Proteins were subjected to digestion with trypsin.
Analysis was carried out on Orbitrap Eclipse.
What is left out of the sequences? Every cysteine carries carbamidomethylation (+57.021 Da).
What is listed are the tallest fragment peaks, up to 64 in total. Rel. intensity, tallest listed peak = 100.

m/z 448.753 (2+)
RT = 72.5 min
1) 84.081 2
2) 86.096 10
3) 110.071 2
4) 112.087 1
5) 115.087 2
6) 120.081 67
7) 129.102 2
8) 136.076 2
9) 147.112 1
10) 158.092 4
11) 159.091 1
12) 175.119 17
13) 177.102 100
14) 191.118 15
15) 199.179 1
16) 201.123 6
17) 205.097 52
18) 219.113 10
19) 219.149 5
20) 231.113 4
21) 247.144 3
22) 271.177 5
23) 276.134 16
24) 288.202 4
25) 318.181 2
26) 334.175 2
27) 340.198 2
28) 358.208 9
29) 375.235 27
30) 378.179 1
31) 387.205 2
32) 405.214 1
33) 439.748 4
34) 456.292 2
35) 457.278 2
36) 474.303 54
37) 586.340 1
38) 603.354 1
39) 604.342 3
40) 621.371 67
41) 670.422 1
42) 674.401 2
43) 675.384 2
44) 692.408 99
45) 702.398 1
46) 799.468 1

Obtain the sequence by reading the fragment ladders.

The precursor, m/z 448.753 with charge state 2+, has neutral mass 895.491 Da.

y ions read from the C-terminal end; the starting point is water plus a proton (19.018):
y1 175.119: +156.101 = R
y2 288.202: +113.083 = L/I
y3 375.235: +87.033 = S
y4 474.303: +99.068 = V
y5 621.371: +147.068 = F
y6 692.408: +71.037 = A
From the last y ion up to MH+: 204.09 = a gap that may be F + G (this step gives no order)

b ladder (N-terminus first), start = proton (1.007):
b2 205.097: +204.090 = a gap that may be F + G (this step gives no order)
b3 276.134: +71.037 = A

These steps get as far as [gap 204.090]AFVSLR, leaving the gaps open. Read L as L or I.

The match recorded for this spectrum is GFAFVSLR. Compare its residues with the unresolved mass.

The gap of 204.090 is GF, calculated 204.090.
The whole peptide comes to 895.492 Da, against 895.491 measured.

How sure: firm
Fragment ions: 175.119 (y1+); 288.202 (y2+); 375.235 (y3+); 474.303 (y4+); 621.371 (y5+); 692.408 (y6+); 205.097 (b2+); 276.134 (b3+); 158.092 (y1-NH3+); 271.177 (y2-NH3+); 358.208 (y3-NH3+); 456.292 (y4-H2O+); 457.278 (y4-NH3+); 604.342 (y5-NH3+); 674.401 (y6-H2O+); 675.384 (y6-NH3+); 177.102 (a2+); 439.748 (precursor-H2O++); 191.118 (int(FA-CO)); 201.123 (int(SL)); 219.113 (int(FA)); 219.149 (int(FV-CO)); 247.144 (int(FV)); 318.181 (int(AFV)); 334.175 (int(FVS)); 405.214 (int(AFVS)); 86.096 (immonium L/I); 112.087 (immonium R-NH3); 120.081 (immonium F)